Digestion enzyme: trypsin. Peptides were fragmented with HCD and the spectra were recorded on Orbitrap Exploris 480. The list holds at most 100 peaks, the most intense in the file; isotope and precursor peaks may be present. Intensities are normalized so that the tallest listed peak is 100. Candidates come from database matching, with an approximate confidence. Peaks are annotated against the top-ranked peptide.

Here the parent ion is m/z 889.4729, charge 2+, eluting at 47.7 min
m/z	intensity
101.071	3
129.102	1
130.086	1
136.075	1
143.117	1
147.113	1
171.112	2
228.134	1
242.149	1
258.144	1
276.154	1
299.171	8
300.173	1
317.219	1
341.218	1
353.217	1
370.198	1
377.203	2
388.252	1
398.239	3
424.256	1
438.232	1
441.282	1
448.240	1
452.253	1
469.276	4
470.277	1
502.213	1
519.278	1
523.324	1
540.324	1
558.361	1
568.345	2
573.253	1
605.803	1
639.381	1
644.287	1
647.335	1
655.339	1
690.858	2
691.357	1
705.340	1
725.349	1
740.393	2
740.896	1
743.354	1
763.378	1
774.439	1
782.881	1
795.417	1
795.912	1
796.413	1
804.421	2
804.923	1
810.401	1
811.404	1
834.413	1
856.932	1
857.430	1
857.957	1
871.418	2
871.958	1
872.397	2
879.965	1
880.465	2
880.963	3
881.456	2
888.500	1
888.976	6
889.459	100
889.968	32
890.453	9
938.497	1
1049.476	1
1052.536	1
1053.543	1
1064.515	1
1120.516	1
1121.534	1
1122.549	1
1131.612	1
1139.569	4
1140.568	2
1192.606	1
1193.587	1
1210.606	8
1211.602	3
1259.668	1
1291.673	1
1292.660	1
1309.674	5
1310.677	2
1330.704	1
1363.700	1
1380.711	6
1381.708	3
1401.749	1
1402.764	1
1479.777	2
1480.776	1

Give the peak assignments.
147.11 y1 +K, 276.15 y2 +E, 377.20 y3 +T, 448.24 y4 +A, 519.28 y5 +A, 647.34 y6 +Q, 810.40 y7 +Y, 938.50 y8 +K, 1052.54 y9 +N, 1139.57 y10 +S, 1210.61 y11 +A, 605.80 y11(2+), 1309.67 y12 +V, 655.34 y12(2+), 1380.71 y13 +A, 690.86 y13(2+), 1479.78 y14 +V, 740.39 y14(2+), 804.42 y15(2+) +Q, 171.11 b2 +GL, 299.17 b3 +Q, 398.24 b4 +V, 469.28 b5 +A, 568.35 b6 +V, 639.38 b7 +A, 1131.61 b11, 1259.67 b12 +Q, 1330.70 b13 +A, 1401.75 b14 +A, 129.10 y1-18, 130.09 y1-17, 258.14 y2-18, 1193.59 y11-17, 1291.67 y12-18, 795.42 y15-18(2+), 795.91 y15-17(2+), 452.25 b5-17, 143.12 a2, 441.28 a5, 880.47 precursor-18(2+), 880.96 precursor-17(2+), 228.13 int. QV, 242.15 int. LQ, 341.22 int. LQV, 101.07 immonium Q, 136.08 immonium Y, 300.17 b3 13C, 470.28 b5 13C, 691.36 y13(2+) 13C, 740.90 y14(2+) 13C, 796.41 y15-17(2+) 13C, 804.92 y15(2+) 13C, 811.40 y7 13C, 1053.54 y9 13C, 1140.57 y10 13C, 1211.60 y11 13C, 1310.68 y12 13C, 1381.71 y13 13C, 1402.76 b14 13C, 1480.78 y14 13C

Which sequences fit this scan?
{"GLQVAVASNKYQAATEK": "confident, 99%"}

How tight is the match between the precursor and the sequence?
With a calculated m/z of 889.4758, the error comes to -3.2 ppm.

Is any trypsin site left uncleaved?
1, C-terminal to K10.